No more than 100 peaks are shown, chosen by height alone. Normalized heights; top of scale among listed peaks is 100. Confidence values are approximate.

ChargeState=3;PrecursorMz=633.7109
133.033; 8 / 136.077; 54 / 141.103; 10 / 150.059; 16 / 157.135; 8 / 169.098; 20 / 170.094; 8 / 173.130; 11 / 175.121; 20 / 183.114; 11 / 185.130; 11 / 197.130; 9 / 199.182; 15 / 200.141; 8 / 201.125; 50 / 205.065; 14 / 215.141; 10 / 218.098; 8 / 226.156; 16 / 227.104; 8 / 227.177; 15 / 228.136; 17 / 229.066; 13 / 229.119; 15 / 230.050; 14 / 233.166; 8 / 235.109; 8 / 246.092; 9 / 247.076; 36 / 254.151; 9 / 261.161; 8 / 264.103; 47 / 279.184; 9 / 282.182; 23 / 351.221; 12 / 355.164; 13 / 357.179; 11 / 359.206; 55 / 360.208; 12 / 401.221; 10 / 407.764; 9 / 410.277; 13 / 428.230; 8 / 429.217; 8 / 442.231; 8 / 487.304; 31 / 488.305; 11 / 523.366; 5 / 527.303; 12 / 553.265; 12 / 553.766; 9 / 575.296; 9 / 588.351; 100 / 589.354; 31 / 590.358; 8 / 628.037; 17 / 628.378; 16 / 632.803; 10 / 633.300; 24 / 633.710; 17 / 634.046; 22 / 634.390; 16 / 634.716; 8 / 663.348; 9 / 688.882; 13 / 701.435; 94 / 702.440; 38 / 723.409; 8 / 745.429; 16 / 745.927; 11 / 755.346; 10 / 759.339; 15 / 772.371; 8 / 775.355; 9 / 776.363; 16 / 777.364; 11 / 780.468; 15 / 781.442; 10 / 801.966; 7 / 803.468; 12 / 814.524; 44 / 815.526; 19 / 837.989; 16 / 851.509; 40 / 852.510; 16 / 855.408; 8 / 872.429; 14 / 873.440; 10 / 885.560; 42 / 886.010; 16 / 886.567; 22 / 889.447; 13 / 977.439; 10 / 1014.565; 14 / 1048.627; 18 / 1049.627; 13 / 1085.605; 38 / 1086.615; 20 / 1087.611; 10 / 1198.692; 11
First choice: KPAILADAAYAILTKPSR
Match probability: 99%
Mods: none; Chemical formula: C87H147N23O24; Monoisotopic mass: 1898.0989 Da; Error: +6.3 ppm; Intensity explained: 62%; Bond coverage: 14 of 17; Measured neutral mass: 1898.111 Da
Explained peaks: 175.121 (y(1)), 359.206 (y(3)), 487.304 (y(4)), 588.351 (y(5)), 701.435 (y(6)), 351.221 (y(6)++), 814.524 (y(7)), 407.764 (y(7)++), 885.560 (y(8)), 1048.627 (y(9)), 688.882 (y(13)++), 745.429 (y(14)++), 801.966 (y(15)++), 886.010 (y(17)++), 226.156 (b(2)), 410.277 (b(4)), 523.366 (b(5)), 780.468 (b(8)), 851.509 (b(9)), 1014.565 (b(10)), 1085.605 (b(11)), 1198.692 (b(12)), 279.184 (b(3)-H2O), 197.130 (b(4)-NH3++), 628.037 (p-NH3+++), 633.710 (p+++), 141.103 (int. PA-CO), 157.135 (int. AI-CO), 169.098 (int. PA), 185.130 (int. AI), 199.182 (int. IL-CO), 215.141 (int. LT), 227.177 (int. IL), 235.109 (int. AY), 282.182 (int. PAI), 136.077 (imm(Y)), 360.208 (y(3) M+1), 488.305 (y(4) M+1), 589.354 (y(5) M+1), 590.358 (y(5) M+2), 634.046 (p+++ M+1), 702.440 (y(6) M+1), 745.927 (y(14)++ M+1), 815.526 (y(7) M+1), 852.510 (b(9) M+1), 886.567 (y(8) M+1), 1049.627 (y(9) M+1), 1086.615 (b(11) M+1), 1087.611 (b(11) M+2)

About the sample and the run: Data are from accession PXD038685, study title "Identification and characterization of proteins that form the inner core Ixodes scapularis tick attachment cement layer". Species in the dataset: Ixodes scapularis and Oryctolagus cuniculus. Recorded for this sample: extract: urea protein extract, trypsin digest. Proteins were subjected to digestion with trypsin. These spectra were measured on Q Exactive HF.